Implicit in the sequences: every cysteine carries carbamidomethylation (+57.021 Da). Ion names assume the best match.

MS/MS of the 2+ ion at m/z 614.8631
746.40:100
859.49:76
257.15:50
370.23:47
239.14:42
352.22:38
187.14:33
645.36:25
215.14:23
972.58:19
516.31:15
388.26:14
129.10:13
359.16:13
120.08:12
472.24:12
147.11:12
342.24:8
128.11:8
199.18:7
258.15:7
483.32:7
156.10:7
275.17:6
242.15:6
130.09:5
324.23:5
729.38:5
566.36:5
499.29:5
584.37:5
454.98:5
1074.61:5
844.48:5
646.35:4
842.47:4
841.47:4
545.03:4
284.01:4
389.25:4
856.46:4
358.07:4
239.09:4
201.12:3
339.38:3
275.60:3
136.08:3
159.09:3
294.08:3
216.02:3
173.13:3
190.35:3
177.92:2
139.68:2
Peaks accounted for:
* 147.11 = y1
* 275.17 = y2
* 388.26 = y3
* 516.31 = y4
* 645.36 = y5
* 746.40 = y6
* 859.49 = y7
* 972.58 = y8
* 156.10 = b1
* 257.15 = b2
* 370.23 = b3
* 483.32 = b4
* 584.37 = b5
* 841.47 = b7
* 129.10 = y1-H2O
* 130.09 = y1-NH3
* 258.15 = y2-NH3
* 499.29 = y4-NH3
* 729.38 = y6-NH3
* 842.47 = y7-NH3
* 239.14 = b2-H2O
* 352.22 = b3-H2O
* 566.36 = b5-H2O
* 128.11 = a1
* 342.24 = a3
* 187.14 = int. TL-CO
* 215.14 = int. TL
* 242.15 = int. QL
* 359.16 = int. TEQ
* 472.24 = int. ITEQ
Possible identities:
1. (ac)-ITLITEQLQK (confidence 99%)
Modifications: acetylation on the N-terminus
Formula: C55H97N13O18
Monoisotopic mass: 1227.7075 Da
Protein: Protein FAM53C (FAM53C, Q9NYF3)
Position in protein: 2-11
Precursor neutral mass: 1227.712 Da
Order taken from the database: none

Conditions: The sample is from Homo sapiens. Digestion was done with trypsin. Acquired with HCD fragmentation.